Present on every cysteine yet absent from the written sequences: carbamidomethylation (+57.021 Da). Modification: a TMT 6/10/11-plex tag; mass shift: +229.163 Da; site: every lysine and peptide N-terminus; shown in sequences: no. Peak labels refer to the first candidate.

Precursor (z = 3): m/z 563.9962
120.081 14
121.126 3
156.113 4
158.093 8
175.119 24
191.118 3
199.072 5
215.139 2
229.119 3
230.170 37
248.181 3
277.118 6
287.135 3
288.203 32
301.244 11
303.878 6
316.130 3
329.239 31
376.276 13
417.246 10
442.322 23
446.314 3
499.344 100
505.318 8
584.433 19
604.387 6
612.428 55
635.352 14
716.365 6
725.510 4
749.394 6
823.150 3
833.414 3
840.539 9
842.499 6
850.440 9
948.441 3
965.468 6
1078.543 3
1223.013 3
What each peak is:
175.119  y1
288.203  y2
417.246  y3
635.352  y5
749.394  y6
850.440  y7
965.468  y8
1078.543  y9
329.239  b1
442.322  b2
499.344  b3
612.428  b4
725.510  b5
840.539  b6
158.093  y1-17
833.414  y7-17
948.441  y8-17
301.244  a1
584.433  a4
229.119  int(ID)
277.118  int(FE)
287.135  int(TNA)
120.081  imm. F
230.170  whole tag
Sequence: VLGIIDTNAFEIR - high, 99%
Mods: only the fixed ones
Chemical formula: C74[13C]4H129N18[15N]O22
Error: +0.2 ppm
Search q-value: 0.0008
Precursor neutral mass: 1688.967 Da

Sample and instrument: The protein sample was treated with trypsin for digestion. These spectra were measured on Q Exactive HF. Charge deconvolution was applied to those fragments whose charge was readable.